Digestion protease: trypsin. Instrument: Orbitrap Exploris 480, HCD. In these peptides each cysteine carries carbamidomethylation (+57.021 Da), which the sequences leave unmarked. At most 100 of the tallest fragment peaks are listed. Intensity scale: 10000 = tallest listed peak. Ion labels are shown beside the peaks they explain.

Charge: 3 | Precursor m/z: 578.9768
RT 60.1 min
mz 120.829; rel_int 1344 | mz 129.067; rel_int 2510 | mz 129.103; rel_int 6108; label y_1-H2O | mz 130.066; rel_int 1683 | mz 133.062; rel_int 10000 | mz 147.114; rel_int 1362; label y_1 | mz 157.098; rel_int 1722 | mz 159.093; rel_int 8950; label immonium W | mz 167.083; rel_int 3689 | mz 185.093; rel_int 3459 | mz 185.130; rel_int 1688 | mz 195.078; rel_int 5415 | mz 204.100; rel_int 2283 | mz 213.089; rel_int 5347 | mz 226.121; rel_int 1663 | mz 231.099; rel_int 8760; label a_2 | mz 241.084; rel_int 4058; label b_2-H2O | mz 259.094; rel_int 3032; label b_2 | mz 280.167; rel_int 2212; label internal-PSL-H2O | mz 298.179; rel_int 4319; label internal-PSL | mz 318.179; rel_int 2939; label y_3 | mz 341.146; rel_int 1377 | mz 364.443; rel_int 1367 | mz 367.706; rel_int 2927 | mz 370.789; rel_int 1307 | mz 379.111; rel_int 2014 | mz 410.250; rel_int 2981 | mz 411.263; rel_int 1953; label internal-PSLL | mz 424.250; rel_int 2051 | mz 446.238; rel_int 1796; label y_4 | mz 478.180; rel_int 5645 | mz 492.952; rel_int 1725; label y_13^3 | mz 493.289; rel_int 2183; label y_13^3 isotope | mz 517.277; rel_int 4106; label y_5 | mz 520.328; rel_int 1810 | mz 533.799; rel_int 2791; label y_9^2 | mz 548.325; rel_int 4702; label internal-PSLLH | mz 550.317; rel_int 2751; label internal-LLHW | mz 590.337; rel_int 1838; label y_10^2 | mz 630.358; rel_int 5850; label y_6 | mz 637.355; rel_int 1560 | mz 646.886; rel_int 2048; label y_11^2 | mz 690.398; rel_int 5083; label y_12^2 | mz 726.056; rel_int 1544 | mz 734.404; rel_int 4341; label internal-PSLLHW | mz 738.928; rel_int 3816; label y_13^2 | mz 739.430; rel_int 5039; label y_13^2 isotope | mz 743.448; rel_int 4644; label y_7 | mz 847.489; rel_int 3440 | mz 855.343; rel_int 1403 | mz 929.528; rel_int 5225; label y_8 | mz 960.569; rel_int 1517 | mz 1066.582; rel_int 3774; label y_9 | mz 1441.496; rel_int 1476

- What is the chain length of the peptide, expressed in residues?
  A total of 15 residues.

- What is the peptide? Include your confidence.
  EEPSLLHWILAQGNK
Probability correct: 0.99